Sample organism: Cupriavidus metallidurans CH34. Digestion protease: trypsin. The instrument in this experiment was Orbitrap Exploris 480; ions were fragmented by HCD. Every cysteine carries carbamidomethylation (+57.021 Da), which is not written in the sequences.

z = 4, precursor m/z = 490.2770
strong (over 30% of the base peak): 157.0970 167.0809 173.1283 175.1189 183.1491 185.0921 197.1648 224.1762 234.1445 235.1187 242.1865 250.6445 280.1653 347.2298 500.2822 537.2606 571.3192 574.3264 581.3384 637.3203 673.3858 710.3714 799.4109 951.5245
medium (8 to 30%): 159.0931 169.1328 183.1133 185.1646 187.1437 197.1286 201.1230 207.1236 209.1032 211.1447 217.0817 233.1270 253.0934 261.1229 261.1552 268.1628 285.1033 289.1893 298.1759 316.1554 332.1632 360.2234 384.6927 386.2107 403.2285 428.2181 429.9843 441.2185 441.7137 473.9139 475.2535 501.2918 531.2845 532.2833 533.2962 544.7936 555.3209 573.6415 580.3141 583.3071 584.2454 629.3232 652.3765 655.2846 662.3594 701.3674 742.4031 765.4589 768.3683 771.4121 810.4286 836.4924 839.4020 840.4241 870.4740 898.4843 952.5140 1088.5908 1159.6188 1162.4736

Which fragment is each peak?
234.14  y2
347.23  y3
581.34  y5
652.38  y6
765.46  y7
836.49  y8
951.52  y9
1088.59  y10
544.79  y10^2+
1159.62  y11
580.31  y11^2+
710.37  y13^2+
473.91  y13^3+
810.43  y15^2+
429.98  y16^4+
242.19  b2
701.37  y13-H2O^2+
224.18  b2-H2O
280.17  LPS-H2O internal
298.18  LPS internal
584.25  PYAHD internal
655.28  PYAHDA internal

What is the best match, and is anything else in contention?
KLPSLPYAHDALAPHISK (0.99)